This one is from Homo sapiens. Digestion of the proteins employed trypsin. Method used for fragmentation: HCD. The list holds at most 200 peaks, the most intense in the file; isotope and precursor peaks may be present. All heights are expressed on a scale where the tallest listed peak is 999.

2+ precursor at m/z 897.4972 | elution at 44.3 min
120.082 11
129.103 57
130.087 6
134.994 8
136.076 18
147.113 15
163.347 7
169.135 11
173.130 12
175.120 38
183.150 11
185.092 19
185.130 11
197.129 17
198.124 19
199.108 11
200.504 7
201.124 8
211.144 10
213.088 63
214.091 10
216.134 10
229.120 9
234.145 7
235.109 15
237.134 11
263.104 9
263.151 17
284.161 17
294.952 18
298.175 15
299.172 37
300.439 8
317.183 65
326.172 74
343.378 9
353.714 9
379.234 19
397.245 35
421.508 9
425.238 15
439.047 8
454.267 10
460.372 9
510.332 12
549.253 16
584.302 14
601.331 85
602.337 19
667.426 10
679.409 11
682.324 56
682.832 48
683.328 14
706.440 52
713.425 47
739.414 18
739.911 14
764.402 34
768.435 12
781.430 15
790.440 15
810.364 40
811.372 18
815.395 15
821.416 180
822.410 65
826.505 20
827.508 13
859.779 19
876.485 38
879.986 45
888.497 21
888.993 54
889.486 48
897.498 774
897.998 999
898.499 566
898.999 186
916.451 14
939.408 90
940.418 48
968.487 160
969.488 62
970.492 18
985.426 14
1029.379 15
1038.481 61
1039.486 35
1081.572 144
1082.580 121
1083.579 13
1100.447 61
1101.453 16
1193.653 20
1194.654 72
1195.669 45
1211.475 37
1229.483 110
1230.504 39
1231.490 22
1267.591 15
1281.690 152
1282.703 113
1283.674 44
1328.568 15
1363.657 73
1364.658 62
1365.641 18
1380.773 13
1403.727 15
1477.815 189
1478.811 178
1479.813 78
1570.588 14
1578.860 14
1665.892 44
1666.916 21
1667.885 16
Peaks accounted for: y1 = 175.12; y5 = 601.33; y6 = 764.40; y7 = 821.42; y8 = 968.49; y9 = 1081.57; y10 = 1194.65; y11 = 1281.69; y12 = 1380.77; y13 = 1477.82; y13^2+ = 739.41; y14 = 1578.86; y15 = 1665.89; b2 = 216.13; b3 = 317.18; b7 = 713.43; b8 = 826.51; b11 = 1193.65; y5-17 = 584.30; y14-17^2+ = 781.43; b2-18 = 198.12; b2-17 = 199.11; b3-18 = 299.17; precursor-18^2+ = 888.50; precursor-17^2+ = 888.99; precursor^2+ = 897.50; internal PV-28 = 169.14; internal SI-28 = 173.13; internal PL-28 = 183.15; internal PV = 197.13; internal SI = 201.12; internal PL = 211.14; internal PVS = 284.16; internal TPV = 298.18; internal PVSI = 397.25; internal PVSIL = 510.33; immonium F = 120.08; immonium Y = 136.08; y5 13C = 602.34; y13^2+ 13C = 739.91; b8 13C = 827.51; precursor^2+ 13C = 898.00; precursor^2+ 13C2 = 898.50; precursor^2+ 13C3 = 899.00; y8 13C = 969.49; y8 13C2 = 970.49; y9 13C = 1082.58; y9 13C2 = 1083.58; y11 13C = 1282.70; y13 13C = 1478.81; y13 13C2 = 1479.81
Assignment: KSTPVSILFGYPLSER
Match confidence: confident
PTMs: none
Precursor error: +4.2 ppm
Source protein: Ankyrin repeat domain-containing protein 12 (ANKRD12, Q6UB98)
Position in protein: 119-134
Measured neutral mass: 1792.980 Da